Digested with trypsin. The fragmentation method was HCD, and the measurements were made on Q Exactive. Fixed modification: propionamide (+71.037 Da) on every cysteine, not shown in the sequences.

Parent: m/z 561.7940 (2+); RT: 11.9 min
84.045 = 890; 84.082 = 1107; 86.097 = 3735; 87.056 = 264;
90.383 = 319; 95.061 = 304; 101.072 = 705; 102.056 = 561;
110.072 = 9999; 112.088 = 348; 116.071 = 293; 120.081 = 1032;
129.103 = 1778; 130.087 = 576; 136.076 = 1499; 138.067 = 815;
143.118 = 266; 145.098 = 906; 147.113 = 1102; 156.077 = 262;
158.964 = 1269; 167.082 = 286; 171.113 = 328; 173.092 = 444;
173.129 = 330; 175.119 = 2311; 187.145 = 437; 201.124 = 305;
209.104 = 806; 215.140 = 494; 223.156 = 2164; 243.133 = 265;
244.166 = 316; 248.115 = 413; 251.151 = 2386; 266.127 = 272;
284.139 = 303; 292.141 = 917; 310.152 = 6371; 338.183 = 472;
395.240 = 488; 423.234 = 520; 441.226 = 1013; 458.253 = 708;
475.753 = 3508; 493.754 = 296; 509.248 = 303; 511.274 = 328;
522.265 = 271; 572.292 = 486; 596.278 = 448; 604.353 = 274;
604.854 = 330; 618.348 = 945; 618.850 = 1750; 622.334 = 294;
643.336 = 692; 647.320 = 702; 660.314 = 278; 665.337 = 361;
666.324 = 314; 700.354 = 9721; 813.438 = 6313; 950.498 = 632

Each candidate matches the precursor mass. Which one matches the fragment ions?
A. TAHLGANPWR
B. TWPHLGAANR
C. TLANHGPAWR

Answer A: TAHLGANPWR.

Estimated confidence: 99%
Labelled peaks:
86.097,imm(L/I)
87.056,imm(N)
110.072,imm(H)
112.088,imm(R-NH3)
143.118,int LG-CO
145.098,a2+
171.113,int LG
173.092,b2+
175.119,y1+
209.104,int AH
223.156,int HL-CO
251.151,int HL
284.139,int PW
292.141,b3-H2O+
310.152,b3+
395.240,a4+
423.234,b4+
441.226,y3-NH3+
458.253,y3+
475.753,y8++
511.274,y9++
572.292,y4+
643.336,y5+
665.337,b7+
700.354,y6+
813.438,y7+
950.498,y8+